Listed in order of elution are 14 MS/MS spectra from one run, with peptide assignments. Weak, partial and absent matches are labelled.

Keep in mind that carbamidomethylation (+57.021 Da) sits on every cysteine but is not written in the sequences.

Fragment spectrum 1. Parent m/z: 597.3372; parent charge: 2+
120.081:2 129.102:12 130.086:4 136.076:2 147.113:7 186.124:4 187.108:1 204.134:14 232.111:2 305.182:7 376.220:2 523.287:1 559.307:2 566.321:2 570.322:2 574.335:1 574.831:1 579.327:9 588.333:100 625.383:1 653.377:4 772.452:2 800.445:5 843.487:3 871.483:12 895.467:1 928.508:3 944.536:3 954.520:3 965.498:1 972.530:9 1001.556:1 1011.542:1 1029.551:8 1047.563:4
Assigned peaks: 147.113 = y1 +K; 204.134 = y2 +G; 376.220 = y4 +TA; 523.287 = y5 +F; 1047.563 = b10; 129.102 = y1-H2O; 130.086 = y1-NH3; 186.124 = y2-H2O; 187.108 = y2-NH3; 653.377 = b6-H2O; 800.445 = b7-H2O; 972.530 = b9-H2O; 1029.551 = b10-H2O; 588.333 = parent-H2O^2; 120.081 = imm F
Sequence: [+42.0106]-FPGKAKFTAGK
Chance of being right: 40%

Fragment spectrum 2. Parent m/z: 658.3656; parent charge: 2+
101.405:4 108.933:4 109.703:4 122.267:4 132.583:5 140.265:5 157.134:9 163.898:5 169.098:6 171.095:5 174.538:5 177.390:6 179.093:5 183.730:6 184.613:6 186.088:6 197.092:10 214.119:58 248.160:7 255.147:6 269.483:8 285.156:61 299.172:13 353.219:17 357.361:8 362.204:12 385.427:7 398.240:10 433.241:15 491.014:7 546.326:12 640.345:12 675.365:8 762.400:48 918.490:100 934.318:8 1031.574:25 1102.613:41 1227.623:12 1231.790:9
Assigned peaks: 248.160 = y2 +TK; 362.204 = y3 +N; 433.241 = y4 +A; 546.326 = y5 +I; 675.365 = y6 +E; 762.400 = y7 +S; 918.490 = y8 +K[+27.9949]; 1031.574 = y9 +I; 1102.613 = y10 +A; 214.119 = b2 +VN; 285.156 = b3 +A; 398.240 = b4 +I; 197.092 = b2-NH3; 186.088 = int NA; 299.172 = int NAI
Sequence: VNAIK[+27.9949]SEIANTK
Chance of being right: 90%
Chemical formula: C56H98N16O20
Explained intensity: 71%

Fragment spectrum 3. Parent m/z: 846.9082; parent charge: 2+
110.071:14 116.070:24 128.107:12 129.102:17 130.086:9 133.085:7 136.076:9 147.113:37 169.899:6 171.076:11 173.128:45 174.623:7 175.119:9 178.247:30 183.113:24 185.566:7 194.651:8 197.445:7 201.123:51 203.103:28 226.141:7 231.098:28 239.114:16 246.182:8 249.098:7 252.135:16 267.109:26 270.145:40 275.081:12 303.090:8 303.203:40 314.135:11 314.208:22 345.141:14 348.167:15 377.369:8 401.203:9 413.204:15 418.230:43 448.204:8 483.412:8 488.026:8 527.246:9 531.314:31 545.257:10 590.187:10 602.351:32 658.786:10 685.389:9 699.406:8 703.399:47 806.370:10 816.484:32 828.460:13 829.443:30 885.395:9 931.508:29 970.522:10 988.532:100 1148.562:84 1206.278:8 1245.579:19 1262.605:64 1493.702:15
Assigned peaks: 147.113 = y1 +K; 246.182 = y2 +V; 303.203 = y3 +G; 418.230 = y4 +D; 531.314 = y5 +I; 602.351 = y6 +A; 703.399 = y7 +T; 816.484 = y8 +L; 931.508 = y9 +D; 988.532 = y10 +G; 1148.562 = y11 +C; 1262.605 = y12 +N; 545.257 = b5; 129.102 = y1-H2O; 130.086 = y1-NH3; 401.203 = y4-NH3; 685.389 = y7-H2O; 970.522 = y10-H2O; 1245.579 = y12-NH3; 413.204 = b4-H2O; 527.246 = b5-H2O; 275.081 = int NC
Sequence: ITSENCGDLTAIDGVK
Chance of being right: 70%
Runners-up: ISTENCGDLTAIDGVK (confidence 5%)
Two adjacent residues could be the other way round.

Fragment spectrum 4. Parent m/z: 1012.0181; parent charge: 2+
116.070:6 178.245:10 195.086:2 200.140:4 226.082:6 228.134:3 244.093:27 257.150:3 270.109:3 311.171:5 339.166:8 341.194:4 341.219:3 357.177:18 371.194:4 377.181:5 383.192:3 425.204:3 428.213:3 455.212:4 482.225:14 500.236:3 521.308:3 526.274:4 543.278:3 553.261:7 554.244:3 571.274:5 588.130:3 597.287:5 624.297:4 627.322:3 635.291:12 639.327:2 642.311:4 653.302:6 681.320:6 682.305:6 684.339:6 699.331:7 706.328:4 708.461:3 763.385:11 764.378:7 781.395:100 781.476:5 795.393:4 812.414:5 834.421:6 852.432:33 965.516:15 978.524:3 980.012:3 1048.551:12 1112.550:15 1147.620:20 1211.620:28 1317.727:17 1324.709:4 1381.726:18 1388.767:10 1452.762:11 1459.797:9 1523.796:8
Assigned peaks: 341.194 = y3 +GHK; 526.274 = y5 +GQ; 627.322 = y6 +T; 684.339 = y7 +G; 781.395 = y8 +P; 852.432 = y9 +A; 965.516 = y10 +L; 1112.550 = y11 +M[+15.9949]; 1211.620 = y12 +V; 1324.709 = y13 +I; 1381.726 = y14 +G; 1452.762 = y15 +A; 1523.796 = y16 +A; 244.093 = b2 +EN; 357.177 = b3 +L; 500.236 = b4 +E[+14.0157]; 571.274 = b5 +A; 642.311 = b6 +A; 699.331 = b7 +G; 812.414 = b8 +I; 763.385 = y8-H2O; 834.421 = y9-H2O; 1048.551 = y11-CH4SO; 1147.620 = y12-CH4SO; 1317.727 = y14-CH4SO; 1388.767 = y15-CH4SO; 1459.797 = y16-CH4SO; 226.082 = b2-H2O; 339.166 = b3-H2O; 482.225 = b4-H2O; 553.261 = b5-H2O; 554.244 = b5-NH3; 624.297 = b6-H2O; 681.320 = b7-H2O; 682.305 = b7-NH3; 795.393 = b8-NH3; 543.278 = a5; 980.012 = parent-CH4SO^2; 195.086 = int GH; 200.140 = int NL-CO; 228.134 = int NL; 257.150 = int LE[+14.0157]; 341.219 = int AGIV; 371.194 = int NLE[+14.0157]
Sequence: ENLE[+14.0157]AAGIVM[+15.9949]LAPGTGQGHK
Chance of being right: 90%
Chemical formula: C86H143N25O29S
Explained intensity: 84%

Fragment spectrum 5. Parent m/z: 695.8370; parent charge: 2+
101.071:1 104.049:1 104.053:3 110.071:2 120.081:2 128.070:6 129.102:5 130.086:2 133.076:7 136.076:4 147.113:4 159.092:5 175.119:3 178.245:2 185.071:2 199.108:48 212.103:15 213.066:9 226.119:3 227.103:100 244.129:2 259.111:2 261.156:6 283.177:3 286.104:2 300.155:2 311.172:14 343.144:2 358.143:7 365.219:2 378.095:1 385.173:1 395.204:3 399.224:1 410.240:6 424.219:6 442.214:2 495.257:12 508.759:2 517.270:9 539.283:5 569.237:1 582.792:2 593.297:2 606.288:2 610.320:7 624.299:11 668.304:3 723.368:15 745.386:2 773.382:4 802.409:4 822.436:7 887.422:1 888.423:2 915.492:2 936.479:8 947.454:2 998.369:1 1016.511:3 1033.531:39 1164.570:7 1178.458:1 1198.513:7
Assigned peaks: 147.113 = y1 +K; 261.156 = y2 +N; 424.219 = y3 +Y; 495.257 = y4 +A; 624.299 = y5 +E; 723.368 = y6 +V; 822.436 = y7 +V; 936.479 = y8 +N; 1033.531 = y9 +P; 517.270 = y9^2; 1164.570 = y10 +M; 582.792 = y10^2; 227.103 = b2 +[+26.0157]-AE; 358.143 = b3 +M; 569.237 = b5 +PN; 668.304 = b6 +V; 129.102 = y1-H2O; 130.086 = y1-NH3; 244.129 = y2-NH3; 606.288 = y5-H2O; 1016.511 = y9-NH3; 508.759 = y9-NH3^2; 199.108 = a2; 212.103 = int PN; 300.155 = int VEA; 311.172 = int PNV; 343.144 = int MPN; 399.224 = int VVEA; 410.240 = int PNVV; 442.214 = int MPNV; 539.283 = int PNVVE; 610.320 = int PNVVEA; 104.053 = imm M; 136.076 = imm Y
Sequence: [+26.0157]-AEMPNVVEAYNK
Chance of being right: 85%
Explained intensity: 81%

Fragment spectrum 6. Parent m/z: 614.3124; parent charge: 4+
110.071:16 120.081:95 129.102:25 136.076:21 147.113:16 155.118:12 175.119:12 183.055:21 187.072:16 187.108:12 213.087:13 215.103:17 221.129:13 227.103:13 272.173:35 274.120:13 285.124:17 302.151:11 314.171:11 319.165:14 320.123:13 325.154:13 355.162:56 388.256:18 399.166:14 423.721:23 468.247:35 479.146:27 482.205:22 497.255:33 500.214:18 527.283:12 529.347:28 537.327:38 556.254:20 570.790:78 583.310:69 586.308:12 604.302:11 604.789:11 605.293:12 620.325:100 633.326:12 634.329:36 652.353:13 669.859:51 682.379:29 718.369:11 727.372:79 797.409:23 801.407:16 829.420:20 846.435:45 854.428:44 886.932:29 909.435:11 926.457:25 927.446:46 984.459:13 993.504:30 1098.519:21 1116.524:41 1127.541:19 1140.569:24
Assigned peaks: no assignments
Sequence: none found

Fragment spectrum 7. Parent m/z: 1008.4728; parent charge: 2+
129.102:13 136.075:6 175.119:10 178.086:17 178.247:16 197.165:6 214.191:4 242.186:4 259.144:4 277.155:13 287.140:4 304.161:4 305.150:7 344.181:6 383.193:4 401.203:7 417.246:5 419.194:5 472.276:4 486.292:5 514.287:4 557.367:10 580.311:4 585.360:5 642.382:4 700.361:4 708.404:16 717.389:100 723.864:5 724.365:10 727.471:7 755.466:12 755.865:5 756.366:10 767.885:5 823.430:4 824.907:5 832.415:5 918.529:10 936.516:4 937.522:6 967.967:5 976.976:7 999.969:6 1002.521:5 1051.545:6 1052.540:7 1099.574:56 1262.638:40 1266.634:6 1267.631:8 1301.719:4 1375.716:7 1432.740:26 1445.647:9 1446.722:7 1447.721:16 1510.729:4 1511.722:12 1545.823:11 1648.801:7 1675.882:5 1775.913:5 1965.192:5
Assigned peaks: 175.119 = y1 +R; 304.161 = y2 +E; 417.246 = y3 +I; 580.311 = y4 +Y; 708.404 = y5 +K; 823.430 = y6 +D; 936.516 = y7 +I; 1051.545 = y8 +D; 1266.634 = y10 +SQ; 1510.729 = y12 +PM[+15.9949]; 755.865 = y12^2; 305.150 = b2 +[+42.0106]-YV; 419.194 = b3 +N; 1446.722 = y12-CH4SO; 723.864 = y12-CH4SO^2; 287.140 = b2-H2O; 178.086 = a1; 277.155 = a2; 999.969 = parent-NH3^2; 136.075 = imm Y; 1052.540 = y8 13C; 1267.631 = y10 13C
Sequence: [+42.0106]-YVNSPM[+15.9949]SQDIDKYIER
Chance of being right: 85%
Chemical formula: C87H134N22O31S
Explained intensity: 24%

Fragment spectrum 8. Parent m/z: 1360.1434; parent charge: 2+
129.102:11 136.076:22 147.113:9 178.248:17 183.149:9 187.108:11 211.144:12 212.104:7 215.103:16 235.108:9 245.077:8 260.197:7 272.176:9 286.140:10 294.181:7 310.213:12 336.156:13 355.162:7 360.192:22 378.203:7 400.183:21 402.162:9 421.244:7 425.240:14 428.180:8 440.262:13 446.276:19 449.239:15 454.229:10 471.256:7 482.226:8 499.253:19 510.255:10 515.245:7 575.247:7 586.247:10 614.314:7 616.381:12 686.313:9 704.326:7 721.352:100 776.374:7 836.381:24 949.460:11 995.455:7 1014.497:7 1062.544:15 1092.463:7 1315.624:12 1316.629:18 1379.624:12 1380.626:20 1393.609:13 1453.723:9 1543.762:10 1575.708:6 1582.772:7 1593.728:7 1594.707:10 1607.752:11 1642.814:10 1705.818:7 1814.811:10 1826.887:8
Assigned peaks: 147.113 = y1 +K; 260.197 = y2 +L; 446.276 = y3 +W; 616.381 = y5 +AV; 1379.624 = y12; 215.103 = b2 +DV; 286.140 = b3 +A; 400.183 = b4 +N; 499.253 = b5 +V; 129.102 = y1-H2O; 1315.624 = y12-CH4SO; 1642.814 = y15-CH4SO; 482.226 = b5-NH3; 187.108 = a2; 471.256 = a5; 1316.629 = y12-CH4SO 13C
Sequence: DVANVSGEQIVN[+0.9840]IGSQDM[+15.9949]NDAVWLK
Chance of being right: 35%
Runners-up: DVANVSGEQIVNIGSQDM[+15.9949]N[+0.9840]DAVWLK (confidence 20%); DVANVSGEQ[+0.9840]IVNIGSQDM[+15.9949]NDAVWLK (confidence 15%); DVANVSGEQIVNIGSQ[+0.9840]DM[+15.9949]NDAVWLK (confidence 10%)
The fragments leave the site open.

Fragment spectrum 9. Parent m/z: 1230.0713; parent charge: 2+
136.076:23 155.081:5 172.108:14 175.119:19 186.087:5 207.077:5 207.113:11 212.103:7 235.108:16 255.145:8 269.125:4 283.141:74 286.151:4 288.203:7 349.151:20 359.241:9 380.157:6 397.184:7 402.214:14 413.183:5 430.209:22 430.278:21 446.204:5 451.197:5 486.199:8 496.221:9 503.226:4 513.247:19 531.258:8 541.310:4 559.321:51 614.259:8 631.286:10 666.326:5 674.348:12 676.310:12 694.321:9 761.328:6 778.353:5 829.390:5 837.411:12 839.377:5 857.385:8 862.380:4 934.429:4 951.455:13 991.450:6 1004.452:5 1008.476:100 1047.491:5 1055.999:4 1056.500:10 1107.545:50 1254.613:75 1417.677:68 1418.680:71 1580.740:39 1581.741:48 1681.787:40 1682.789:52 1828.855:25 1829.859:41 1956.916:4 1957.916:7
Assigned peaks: 175.119 = y1 +R; 288.203 = y2 +L; 359.241 = y3 +A; 430.278 = y4 +A; 559.321 = y5 +E; 674.348 = y6 +D; 837.411 = y7 +Y; 951.455 = y8 +N; 1008.476 = y9 +G; 1107.545 = y10 +V; 1254.613 = y11 +F; 1417.677 = y12 +Y; 1580.740 = y13 +Y; 1681.787 = y14 +T; 1828.855 = y15 +F; 1956.916 = y16 +Q; 1055.999 = y18^2 +PG; 235.108 = b2 +YA; 349.151 = b3 +N; 446.204 = b4 +P; 503.226 = b5 +G; 631.286 = b6 +Q; 778.353 = b7 +F; 541.310 = y5-H2O; 934.429 = y8-NH3; 991.450 = y9-NH3; 1047.491 = y18-NH3^2; 486.199 = b5-NH3; 614.259 = b6-NH3; 761.328 = b7-NH3; 862.380 = b8-NH3; 207.113 = a2; 155.081 = int PG; 186.087 = int AN; 212.103 = int NP; 269.125 = int NPG; 283.141 = int ANP; 397.184 = int NPGQ; 430.209 = int PGQF; 531.258 = int PGQFT; 694.321 = int PGQFTY; 136.076 = imm Y; 1056.500 = y18^2 13C; 1418.680 = y12 13C; 1581.741 = y13 13C; 1682.789 = y14 13C; 1829.859 = y15 13C; 1957.916 = y16 13C
Sequence: YANPGQFTYYFVGNYDEAALR
Chance of being right: 99%
Chemical formula: C115H155N27O34
Explained intensity: 89%

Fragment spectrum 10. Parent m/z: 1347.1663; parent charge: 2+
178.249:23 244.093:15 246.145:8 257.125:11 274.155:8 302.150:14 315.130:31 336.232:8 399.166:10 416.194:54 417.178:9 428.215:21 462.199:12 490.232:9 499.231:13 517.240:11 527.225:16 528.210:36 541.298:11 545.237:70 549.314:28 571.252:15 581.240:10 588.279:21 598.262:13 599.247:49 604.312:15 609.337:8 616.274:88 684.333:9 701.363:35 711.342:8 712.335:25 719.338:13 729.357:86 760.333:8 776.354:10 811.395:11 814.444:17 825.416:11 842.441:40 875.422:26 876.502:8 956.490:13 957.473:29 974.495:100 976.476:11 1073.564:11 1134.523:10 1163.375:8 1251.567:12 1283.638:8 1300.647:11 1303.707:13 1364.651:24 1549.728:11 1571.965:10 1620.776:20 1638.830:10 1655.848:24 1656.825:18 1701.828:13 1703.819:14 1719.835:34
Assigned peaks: 246.145 = y2 +LN; 974.495 = y9; 1073.564 = y10 +V; 604.312 = b5; 719.338 = b6 +D; 776.354 = b7 +G; 875.422 = b8 +V; 976.476 = b9 +T; 1251.567 = b11 +M[+15.9949]Q; 1364.651 = b12 +I; 711.342 = b13^2 +G; 1549.728 = b14 +Q; 1620.776 = b15 +A; 1719.835 = b16 +V; 541.298 = y5-H2O; 956.490 = y9-H2O; 957.473 = y9-NH3; 1300.647 = b12-CH4SO; 1655.848 = b16-CH4SO; 1701.828 = b16-H2O; 257.125 = int GQA; 302.150 = int PGF; 315.130 = int NEA; 416.194 = int PGFN; 428.215 = int NEAL; 462.199 = int FNEA; 490.232 = int TM[+15.9949]QI; 545.237 = int PGFNE; 616.274 = int PGFNEA
Sequence: VFDKNDGVTM[+15.9949]QIGQAVPGFNEALLN
Chance of being right: 99%
Chemical formula: C118H185N31O39S
Explained intensity: 53%

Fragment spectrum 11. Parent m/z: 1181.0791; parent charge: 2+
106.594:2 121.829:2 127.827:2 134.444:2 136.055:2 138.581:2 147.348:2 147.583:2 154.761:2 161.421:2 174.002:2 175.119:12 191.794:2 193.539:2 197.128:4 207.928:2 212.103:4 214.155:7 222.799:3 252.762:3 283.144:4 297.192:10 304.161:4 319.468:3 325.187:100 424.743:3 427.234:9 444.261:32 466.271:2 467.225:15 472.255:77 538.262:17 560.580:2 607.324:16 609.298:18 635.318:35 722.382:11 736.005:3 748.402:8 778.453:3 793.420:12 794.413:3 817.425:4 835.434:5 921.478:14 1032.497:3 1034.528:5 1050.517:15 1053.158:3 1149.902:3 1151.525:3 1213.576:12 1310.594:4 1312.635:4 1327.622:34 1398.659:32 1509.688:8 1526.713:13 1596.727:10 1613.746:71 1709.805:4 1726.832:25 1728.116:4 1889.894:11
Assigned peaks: 175.119 = y1 +R; 304.161 = y2 +E; 467.225 = y3 +Y; 538.262 = y4 +A; 609.298 = y5 +A; 722.382 = y6 +L; 793.420 = y7 +A; 921.478 = y8 +Q; 1050.517 = y9 +E; 1213.576 = y10 +Y; 1327.622 = y11 +N; 1398.659 = y12 +A; 1526.713 = y13 +Q; 1613.746 = y14 +S; 1726.832 = y15 +I; 1889.894 = y16 +Y; 197.128 = b2 +[+26.0157]-LG; 325.187 = b3 +Q; 472.255 = b4 +F; 635.318 = b5 +Y; 748.402 = b6 +I; 835.434 = b7 +S; 1034.528 = b9 +QA; 1310.594 = y11-NH3; 1509.688 = y13-NH3; 1596.727 = y14-NH3; 1709.805 = y15-NH3; 817.425 = b7-H2O; 297.192 = a3; 444.261 = a4; 607.324 = a5
Sequence: [+26.0157]-LGQFYISQANYEQALAAYER
Chance of being right: 90%
Explained intensity: 87%

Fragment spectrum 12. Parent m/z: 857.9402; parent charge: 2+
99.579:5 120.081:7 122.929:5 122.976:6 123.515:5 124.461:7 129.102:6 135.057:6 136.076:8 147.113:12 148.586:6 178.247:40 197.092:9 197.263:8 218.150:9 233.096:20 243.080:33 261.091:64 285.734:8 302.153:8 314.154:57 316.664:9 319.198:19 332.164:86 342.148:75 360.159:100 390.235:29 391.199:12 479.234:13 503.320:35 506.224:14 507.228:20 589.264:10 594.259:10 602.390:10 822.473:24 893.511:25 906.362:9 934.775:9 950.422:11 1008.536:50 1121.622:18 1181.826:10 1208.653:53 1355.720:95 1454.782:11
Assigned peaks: 147.113 = y1 +K; 218.150 = y2 +A; 319.198 = y3 +T; 390.235 = y4 +A; 503.320 = y5 +I; 602.390 = y6 +V; 822.473 = y8 +GY; 893.511 = y9 +A; 1008.536 = y10 +D; 1121.622 = y11 +L; 1208.653 = y12 +S; 1355.720 = y13 +F; 1454.782 = y14 +V; 261.091 = b2 +[+26.0157]-M[+15.9949]S; 360.159 = b3 +V; 507.228 = b4 +F; 594.259 = b5 +S; 950.422 = b9; 129.102 = y1-H2O; 197.092 = b2-CH4SO; 243.080 = b2-H2O; 342.148 = b3-H2O; 233.096 = a2; 332.164 = a3; 479.234 = a4; 391.199 = int AGYV; 120.081 = imm F; 136.076 = imm Y
Sequence: [+26.0157]-M[+15.9949]SVFSLDAGYVIATAK
Chance of being right: 85%
Explained intensity: 80%

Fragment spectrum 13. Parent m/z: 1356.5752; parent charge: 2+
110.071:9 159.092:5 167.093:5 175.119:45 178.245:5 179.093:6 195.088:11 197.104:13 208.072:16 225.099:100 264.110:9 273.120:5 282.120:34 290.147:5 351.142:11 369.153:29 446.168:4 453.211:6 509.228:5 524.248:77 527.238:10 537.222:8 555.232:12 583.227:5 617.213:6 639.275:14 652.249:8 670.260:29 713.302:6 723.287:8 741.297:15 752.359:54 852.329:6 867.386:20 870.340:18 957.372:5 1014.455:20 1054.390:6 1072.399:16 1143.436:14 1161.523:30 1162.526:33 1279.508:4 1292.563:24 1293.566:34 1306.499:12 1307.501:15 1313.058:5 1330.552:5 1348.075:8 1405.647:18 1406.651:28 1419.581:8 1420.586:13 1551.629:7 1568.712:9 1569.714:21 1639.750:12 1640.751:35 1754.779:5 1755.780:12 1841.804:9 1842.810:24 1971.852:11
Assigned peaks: no assignments
Sequence: unassigned

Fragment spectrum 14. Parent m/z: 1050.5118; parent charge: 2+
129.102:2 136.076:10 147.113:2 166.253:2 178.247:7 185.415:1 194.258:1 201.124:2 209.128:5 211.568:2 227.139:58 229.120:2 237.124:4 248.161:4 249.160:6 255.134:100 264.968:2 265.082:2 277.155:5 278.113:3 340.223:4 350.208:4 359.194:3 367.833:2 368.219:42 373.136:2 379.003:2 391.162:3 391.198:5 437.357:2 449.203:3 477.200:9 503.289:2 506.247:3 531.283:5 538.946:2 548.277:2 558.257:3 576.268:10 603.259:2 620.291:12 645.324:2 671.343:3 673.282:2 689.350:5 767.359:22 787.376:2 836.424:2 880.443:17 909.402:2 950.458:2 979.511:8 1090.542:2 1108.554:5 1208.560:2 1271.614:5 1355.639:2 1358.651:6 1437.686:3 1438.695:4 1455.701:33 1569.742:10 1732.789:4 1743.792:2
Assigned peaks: 147.113 = y1 +K; 248.161 = y2 +T; 506.247 = y4 +EE; 620.291 = y5 +N; 767.359 = y6 +F; 880.443 = y7 +L; 979.511 = y8 +V; 1108.554 = y9 +E; 1271.614 = y10 +Y; 1358.651 = y11 +S; 1455.701 = y12 +P; 1569.742 = y13 +N; 255.134 = b2 +[+26.0157]-EV; 368.219 = b3 +L; 531.283 = b4 +Y; 645.324 = b5 +N; 129.102 = y1-H2O; 359.194 = y3-H2O; 603.259 = y5-NH3; 1090.542 = y9-H2O; 1437.686 = y12-H2O; 237.124 = b2-H2O; 350.208 = b3-H2O; 227.139 = a2; 340.223 = a3; 503.289 = a4; 201.124 = int EV-CO; 229.120 = int EV; 249.160 = int LY-CO; 277.155 = int LY; 278.113 = int YN; 373.136 = int NEE; 391.162 = int FNE; 391.198 = int LYN; 477.200 = int PSYE; 576.268 = int PSYEV; 689.350 = int PSYEVL; 136.076 = imm Y; 1438.695 = y12-H2O 13C
Sequence: [+26.0157]-EVLYNPSYEVLFNEETK
Chance of being right: 90%
Explained intensity: 87%
Source protein: Phosphoenolpyruvate carboxykinase (ATP) (pckA, A0A2D3L7E1)

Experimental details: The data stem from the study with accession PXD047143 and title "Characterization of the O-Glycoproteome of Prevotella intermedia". The sample under study is from Prevotella intermedia ATCC 25611 = DSM 20706. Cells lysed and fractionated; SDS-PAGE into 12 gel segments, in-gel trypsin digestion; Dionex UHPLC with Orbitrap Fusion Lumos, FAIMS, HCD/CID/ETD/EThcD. Digestion protease: trypsin. Spectrometer: Orbitrap Fusion Lumos.